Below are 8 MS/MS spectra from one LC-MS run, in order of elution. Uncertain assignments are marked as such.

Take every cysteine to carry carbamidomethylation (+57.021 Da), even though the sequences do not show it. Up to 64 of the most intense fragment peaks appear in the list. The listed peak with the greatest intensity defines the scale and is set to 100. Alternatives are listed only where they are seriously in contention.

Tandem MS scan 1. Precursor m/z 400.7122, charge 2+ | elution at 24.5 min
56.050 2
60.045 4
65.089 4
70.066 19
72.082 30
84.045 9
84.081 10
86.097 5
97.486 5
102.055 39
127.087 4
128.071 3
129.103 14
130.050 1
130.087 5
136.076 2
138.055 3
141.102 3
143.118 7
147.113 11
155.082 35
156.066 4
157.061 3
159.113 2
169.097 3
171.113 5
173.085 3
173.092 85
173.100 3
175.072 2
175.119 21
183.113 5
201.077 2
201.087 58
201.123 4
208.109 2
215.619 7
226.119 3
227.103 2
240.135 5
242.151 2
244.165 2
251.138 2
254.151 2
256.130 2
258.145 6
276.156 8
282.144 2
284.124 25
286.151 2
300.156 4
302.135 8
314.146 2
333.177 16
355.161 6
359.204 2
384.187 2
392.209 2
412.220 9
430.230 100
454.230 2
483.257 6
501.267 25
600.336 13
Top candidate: AEVAPGEK (90%)
Precursor error: +2.8 ppm; Share of listed intensity explained: 84%; Neutral mass: 799.410 Da
Fragment ions: 147.113 y1, 276.156 y2, 333.177 y3, 430.230 y4, 215.619 y4^2, 501.267 y5, 251.138 y5^2, 600.336 y6, 201.087 b2, 300.156 b3, 129.103 y1-H2O, 130.087 y1-NH3, 258.145 y2-H2O, 412.220 y4-H2O, 483.257 y5-H2O, 282.144 b3-H2O, 173.092 a2, 127.087 int. PG-CO, 141.102 int. AP-CO, 143.118 int. VA-CO, 155.082 int. PG, 169.097 int. AP, 171.113 int. VA, 226.119 int. APG, 284.124 int. PGE, 355.161 int. APGE, 70.066 imm P, 72.082 imm V, 84.045 imm E-H2O, 84.081 imm K-NH3, 102.055 imm E

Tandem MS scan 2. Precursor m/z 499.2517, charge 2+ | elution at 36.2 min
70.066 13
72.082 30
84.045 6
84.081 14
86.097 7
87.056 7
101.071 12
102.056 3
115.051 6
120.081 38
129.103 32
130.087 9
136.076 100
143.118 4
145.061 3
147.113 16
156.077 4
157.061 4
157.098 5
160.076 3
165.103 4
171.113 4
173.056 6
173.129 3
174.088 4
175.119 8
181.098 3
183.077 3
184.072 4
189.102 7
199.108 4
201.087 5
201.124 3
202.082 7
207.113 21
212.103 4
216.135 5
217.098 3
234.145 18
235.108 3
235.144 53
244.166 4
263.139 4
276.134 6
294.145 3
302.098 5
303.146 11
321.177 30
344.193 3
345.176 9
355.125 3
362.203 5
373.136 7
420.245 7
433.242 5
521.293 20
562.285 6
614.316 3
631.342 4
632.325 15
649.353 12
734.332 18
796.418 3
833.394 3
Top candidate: GGSFQTVSSK (99%)
Precursor error: +1.2 ppm; Share of listed intensity explained: 45%; Neutral mass: 996.489 Da
Fragment ions: 147.113 y1, 234.145 y2, 321.177 y3, 420.245 y4, 521.293 y5, 649.353 y6, 796.418 y7, 115.051 b2, 202.082 b3, 129.103 y1-H2O, 130.087 y1-NH3, 216.135 y2-H2O, 631.342 y6-H2O, 632.325 y6-NH3, 184.072 b3-H2O, 87.056 a2, 174.088 a3, 72.082 imm V, 84.045 imm Q-NH3, 84.081 imm K-NH3, 101.071 imm Q, 120.081 imm F

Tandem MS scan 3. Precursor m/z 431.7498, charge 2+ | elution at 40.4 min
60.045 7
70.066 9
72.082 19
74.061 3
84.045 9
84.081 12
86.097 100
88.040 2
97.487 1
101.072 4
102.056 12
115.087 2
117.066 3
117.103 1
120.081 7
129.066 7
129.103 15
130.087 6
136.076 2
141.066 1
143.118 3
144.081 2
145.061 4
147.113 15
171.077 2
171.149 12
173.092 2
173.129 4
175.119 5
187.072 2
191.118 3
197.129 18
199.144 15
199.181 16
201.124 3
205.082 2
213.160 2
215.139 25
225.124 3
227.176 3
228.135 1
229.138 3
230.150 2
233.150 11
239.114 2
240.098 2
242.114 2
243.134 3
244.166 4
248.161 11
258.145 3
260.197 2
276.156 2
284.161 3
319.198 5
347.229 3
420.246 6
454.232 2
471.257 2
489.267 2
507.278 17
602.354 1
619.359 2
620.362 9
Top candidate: unassigned
Neutral mass: 861.485 Da

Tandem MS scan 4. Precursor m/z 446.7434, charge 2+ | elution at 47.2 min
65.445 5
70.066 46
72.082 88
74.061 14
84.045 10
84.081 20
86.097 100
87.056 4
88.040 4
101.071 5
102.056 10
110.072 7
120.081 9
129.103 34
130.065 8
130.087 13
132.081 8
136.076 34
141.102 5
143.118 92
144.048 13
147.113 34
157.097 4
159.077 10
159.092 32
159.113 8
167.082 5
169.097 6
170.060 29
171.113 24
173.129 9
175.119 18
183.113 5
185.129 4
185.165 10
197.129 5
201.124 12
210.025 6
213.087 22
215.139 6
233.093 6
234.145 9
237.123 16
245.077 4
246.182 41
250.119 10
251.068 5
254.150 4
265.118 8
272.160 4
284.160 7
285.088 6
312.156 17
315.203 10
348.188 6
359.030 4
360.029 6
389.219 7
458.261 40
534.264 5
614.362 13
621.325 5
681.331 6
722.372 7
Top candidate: AVTYPDVK (75%)
Neutral mass: 891.472 Da
Fragment ions: 147.113 y1, 246.182 y2, 458.261 y4, 621.325 y5, 722.372 y6, 171.113 b2, 272.160 b3, 129.103 y1-H2O, 130.087 y1-NH3, 254.150 b3-H2O, 143.118 a2, 173.129 int. VT-CO, 183.113 int. VT-H2O, 201.124 int. VT, 213.087 int. PD, 237.123 int. TY-CO, 265.118 int. TY, 312.156 int. PDV, 70.066 imm P, 72.082 imm V, 74.061 imm T, 84.081 imm K-NH3, 88.040 imm D, 136.076 imm Y

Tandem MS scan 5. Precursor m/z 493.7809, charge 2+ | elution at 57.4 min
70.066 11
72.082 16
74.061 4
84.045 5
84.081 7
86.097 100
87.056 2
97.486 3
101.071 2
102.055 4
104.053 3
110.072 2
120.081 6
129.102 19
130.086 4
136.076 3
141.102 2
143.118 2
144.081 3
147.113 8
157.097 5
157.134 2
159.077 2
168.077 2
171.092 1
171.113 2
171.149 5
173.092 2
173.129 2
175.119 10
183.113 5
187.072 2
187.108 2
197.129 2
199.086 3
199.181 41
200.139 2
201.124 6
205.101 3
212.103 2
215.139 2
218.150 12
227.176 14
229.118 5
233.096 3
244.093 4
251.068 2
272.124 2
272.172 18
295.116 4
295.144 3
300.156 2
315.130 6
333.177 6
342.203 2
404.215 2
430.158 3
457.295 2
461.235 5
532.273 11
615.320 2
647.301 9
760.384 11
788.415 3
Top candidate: ILLDAGADAK (99%)
Precursor error: +2.9 ppm; Share of listed intensity explained: 64%; Neutral mass: 985.547 Da
Fragment ions: 147.113 y1, 218.150 y2, 333.177 y3, 404.215 y4, 461.235 y5, 532.273 y6, 647.301 y7, 760.384 y8, 227.176 b2, 129.102 y1-H2O, 130.086 y1-NH3, 200.139 y2-H2O, 201.124 y2-NH3, 199.181 a2, 159.077 int. DA-CO, 187.072 int. DA, 229.118 int. LD, 244.093 int. DAG, 300.156 int. LDA, 315.130 int. DAGA, 342.203 int. LLD, 84.081 imm K-NH3, 86.097 imm L/I

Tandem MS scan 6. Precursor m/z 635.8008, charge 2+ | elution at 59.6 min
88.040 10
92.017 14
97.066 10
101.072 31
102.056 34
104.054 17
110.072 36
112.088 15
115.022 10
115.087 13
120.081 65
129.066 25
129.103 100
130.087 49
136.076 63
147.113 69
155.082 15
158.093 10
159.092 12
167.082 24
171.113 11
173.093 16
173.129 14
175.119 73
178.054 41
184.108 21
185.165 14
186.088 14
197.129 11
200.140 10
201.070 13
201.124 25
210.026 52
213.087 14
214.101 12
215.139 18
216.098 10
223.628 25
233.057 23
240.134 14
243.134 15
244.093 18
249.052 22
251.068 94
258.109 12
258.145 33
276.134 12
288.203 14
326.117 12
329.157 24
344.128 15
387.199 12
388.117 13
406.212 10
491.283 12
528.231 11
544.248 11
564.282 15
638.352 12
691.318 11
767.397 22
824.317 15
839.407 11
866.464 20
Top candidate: AGEM(+15.99)VEFSSGLK (85%)
Precursor error: -3.2 ppm; Share of listed intensity explained: 34%; Neutral mass: 1269.587 Da
Fragment ions: 147.113 y1, 491.283 y5, 638.352 y6, 767.397 y7, 866.464 y8, 129.066 b2, 258.109 b3, 129.103 y1-H2O, 130.087 y1-NH3, 101.072 a2, 240.134 int. SGL-H2O, 258.145 int. SGL, 102.056 imm E, 104.054 imm M, 120.081 imm F

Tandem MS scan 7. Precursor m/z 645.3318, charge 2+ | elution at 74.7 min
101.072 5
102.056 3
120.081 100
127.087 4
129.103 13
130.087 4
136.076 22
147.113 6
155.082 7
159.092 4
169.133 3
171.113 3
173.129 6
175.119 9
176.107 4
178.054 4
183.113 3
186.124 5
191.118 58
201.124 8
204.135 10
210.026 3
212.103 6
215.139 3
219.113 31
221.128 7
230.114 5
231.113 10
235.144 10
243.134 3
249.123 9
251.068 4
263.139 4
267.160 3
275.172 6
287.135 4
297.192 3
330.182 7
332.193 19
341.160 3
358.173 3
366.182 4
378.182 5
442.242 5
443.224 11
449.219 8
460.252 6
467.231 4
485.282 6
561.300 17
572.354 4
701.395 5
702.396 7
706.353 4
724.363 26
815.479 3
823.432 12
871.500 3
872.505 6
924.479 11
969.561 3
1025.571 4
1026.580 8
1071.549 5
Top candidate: none found
Neutral mass: 1288.649 Da

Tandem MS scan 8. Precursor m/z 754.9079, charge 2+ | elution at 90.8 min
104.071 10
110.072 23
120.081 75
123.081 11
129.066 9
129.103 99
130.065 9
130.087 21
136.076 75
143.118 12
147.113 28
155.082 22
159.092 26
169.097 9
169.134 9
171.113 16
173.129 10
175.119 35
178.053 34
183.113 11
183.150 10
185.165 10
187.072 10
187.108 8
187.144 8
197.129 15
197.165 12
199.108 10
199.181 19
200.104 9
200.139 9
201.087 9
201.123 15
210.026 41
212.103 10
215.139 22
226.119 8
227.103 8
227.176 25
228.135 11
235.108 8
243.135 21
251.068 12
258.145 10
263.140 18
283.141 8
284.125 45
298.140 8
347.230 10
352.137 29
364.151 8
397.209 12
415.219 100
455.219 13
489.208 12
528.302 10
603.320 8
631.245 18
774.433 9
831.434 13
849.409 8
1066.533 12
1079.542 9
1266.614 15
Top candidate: unidentified
Neutral mass: 1507.801 Da

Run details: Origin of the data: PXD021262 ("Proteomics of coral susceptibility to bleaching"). Coral tissue and skeleton crushed, sonicated in 6 M urea, reduced (TCEP), alkylated (IAA), trypsin digested, C18 desalted with PRTC standard; 90 min 5–35% acetonitrile gradient on 40 cm C18 column, Q Exactive HF, DDA. Recorded for this sample: organism: Montipora capitata; material: coral tissue and skeletal matrix. The peptides result from digestion with trypsin. How were the ions fragmented? By HCD.